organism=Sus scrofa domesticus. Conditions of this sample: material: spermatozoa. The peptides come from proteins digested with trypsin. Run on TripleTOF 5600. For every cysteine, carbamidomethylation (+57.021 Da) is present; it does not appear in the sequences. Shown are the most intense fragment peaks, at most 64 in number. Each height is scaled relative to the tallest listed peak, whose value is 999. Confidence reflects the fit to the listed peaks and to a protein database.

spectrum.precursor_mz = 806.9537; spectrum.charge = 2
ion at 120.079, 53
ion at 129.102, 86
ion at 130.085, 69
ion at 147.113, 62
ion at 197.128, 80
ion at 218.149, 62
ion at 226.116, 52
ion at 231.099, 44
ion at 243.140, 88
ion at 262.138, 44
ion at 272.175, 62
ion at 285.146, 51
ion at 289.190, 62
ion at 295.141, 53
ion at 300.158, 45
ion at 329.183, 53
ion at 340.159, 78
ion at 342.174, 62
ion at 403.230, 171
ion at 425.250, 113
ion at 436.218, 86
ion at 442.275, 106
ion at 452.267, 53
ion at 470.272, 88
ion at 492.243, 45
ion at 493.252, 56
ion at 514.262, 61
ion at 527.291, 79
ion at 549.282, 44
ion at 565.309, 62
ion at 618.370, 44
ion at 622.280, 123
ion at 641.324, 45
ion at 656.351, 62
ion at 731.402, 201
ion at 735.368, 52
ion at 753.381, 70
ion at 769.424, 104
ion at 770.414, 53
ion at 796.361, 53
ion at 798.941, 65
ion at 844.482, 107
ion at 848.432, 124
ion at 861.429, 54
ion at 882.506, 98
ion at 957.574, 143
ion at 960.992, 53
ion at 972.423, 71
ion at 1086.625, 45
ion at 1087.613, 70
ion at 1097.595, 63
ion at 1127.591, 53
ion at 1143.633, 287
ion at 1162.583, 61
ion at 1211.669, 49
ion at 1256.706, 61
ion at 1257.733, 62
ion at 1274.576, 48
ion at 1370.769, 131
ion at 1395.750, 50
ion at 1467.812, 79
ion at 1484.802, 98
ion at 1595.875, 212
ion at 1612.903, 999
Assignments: prec = 1612.903; y11 = 1143.633; y7 = 731.402; y4 = 403.230; y9 = 957.574; y13 = 1370.769; y8 = 844.482; a4 = 442.275; b7 = 769.424; b8 = 882.506; y14 = 1484.802; b4 = 470.272; y1-H2O = 129.102; b5 = 527.291; b3-NH3 = 340.159; y1-NH3 = 130.085; b10 = 1097.595; y1 = 147.113; y2 = 218.149; y3 = 289.190; NNL internal = 342.174; y12 = 1256.706; b4-H2O = 452.267; INT internal = 329.183; b2-NH3 = 226.116; b13 = 1395.750; y10 = 1086.625
What it could be:
* KNNLGELINTLNAAK 0.99
Calculated monoisotopic mass: 1611.8944 Da; Intensity explained: 58%; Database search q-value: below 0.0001; Measured neutral mass: 1611.893 Da; Residues whose order the peaks leave open: N9-T10